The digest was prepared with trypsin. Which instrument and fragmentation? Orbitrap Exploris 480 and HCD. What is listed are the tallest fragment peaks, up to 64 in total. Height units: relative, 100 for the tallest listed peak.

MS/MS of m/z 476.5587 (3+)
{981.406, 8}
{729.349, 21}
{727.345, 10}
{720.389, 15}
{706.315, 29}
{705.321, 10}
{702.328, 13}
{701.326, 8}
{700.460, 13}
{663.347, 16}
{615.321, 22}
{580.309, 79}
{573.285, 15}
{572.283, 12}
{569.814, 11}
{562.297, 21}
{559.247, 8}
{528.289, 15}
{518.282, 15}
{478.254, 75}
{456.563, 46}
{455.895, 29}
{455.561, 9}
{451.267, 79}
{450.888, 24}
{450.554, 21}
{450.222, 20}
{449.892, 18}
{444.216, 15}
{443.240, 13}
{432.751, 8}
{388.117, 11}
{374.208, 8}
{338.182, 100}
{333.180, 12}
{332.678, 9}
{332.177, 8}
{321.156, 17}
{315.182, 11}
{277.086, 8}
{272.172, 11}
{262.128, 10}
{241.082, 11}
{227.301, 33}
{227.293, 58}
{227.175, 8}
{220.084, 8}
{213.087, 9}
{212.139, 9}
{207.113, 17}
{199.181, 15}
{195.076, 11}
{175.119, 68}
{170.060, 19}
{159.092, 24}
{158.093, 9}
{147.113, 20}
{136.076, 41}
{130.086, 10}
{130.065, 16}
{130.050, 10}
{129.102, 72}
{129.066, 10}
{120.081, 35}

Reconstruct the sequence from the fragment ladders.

Precursor: m/z 476.5587; charge: 3+; neutral mass: 1426.654 Da.

y ladder, read from the C-terminal end, beginning with water plus a proton (19.018):
y1 175.119: +156.101 = R
y2 338.182: +163.063 = Y
y3 451.267: +113.085 = L/I
y4 580.309: +129.042 = E
y5 727.345: +147.036 = M(+15.99)
Intact peptide (MH+) less the final y ion: 700.32 = a gap that this step does not resolve

b series from the N-terminal end, starting value H+ (1.007):
b2 315.182: +314.175 = a mass that would fit K + W
b3 443.240: +128.058 = Q
b4 572.283: +129.043 = E
b5 701.326: +129.043 = E

Sequence with mass gaps: [gap 314.175]QEEM[Oxidation]ELYR. Each L may be isoleucine.

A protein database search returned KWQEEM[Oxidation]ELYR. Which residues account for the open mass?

314.175 = KW (calculated 314.174)
Calculated mass 1426.655 Da; observed 1426.654 Da.

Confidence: firm
Identified fragments: 136.076 -> immonium Y, 158.093 -> b2(2+), 159.092 -> immonium W, 175.119 -> y1, 315.182 -> b2, 321.156 -> y2-NH3, 338.182 -> y2, 443.240 -> b3, 451.267 -> y3, 562.297 -> y4-H2O, 572.283 -> b4, 580.309 -> y4, 663.347 -> y5-CH4SO, 701.326 -> b5, 727.345 -> y5